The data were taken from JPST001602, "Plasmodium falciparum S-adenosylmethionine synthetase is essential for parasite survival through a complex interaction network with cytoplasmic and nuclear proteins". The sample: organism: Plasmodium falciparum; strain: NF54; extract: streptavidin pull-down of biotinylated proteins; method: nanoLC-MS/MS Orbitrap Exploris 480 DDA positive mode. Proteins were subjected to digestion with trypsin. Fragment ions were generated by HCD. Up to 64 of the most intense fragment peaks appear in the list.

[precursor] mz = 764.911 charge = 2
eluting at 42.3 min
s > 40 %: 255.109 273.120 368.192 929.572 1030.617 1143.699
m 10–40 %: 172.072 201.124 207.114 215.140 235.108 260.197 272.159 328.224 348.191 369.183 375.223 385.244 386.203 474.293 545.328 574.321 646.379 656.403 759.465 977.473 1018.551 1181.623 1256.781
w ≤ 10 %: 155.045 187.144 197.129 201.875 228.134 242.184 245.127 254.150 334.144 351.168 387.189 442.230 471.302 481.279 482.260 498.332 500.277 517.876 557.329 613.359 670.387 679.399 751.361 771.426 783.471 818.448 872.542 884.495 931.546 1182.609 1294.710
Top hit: SFLYSLMIDNVVK
Chance of being right: 0.99
Other possibilities: n/a
Modifications: none
Molecular formula: C71H113N15O20S
Matched intensity: 16%
Cleavages seen: 6 of 12
Precursor neutral mass: 1527.807 Da
Peak identities: 207.114 (a2) | 235.108 (b2) | 1181.623 (y10) | 1018.551 (y9) | 348.191 (b3) | 574.321 (y5) | 328.224 (y3-NH3) | 818.448 (y7) | 931.546 (y8) | 670.387 (y6-NH3) | 1294.710 (y11)
Further peaks fit a co-eluting peptide: NGTLITGIITAVDIK, 2+, precursor 764.95. Ions: 172.072 (b2) | 260.197 (y2) | 273.120 (b3) | 375.223 (y3) | 386.203 (b4) | 474.293 (y4) | 545.328 (y5) | 646.379 (y6) | 759.465 (y7) | 872.542 (y8) | 929.572 (y9) | 1030.617 (y10) | 1143.699 (y11) | 1256.781 (y12)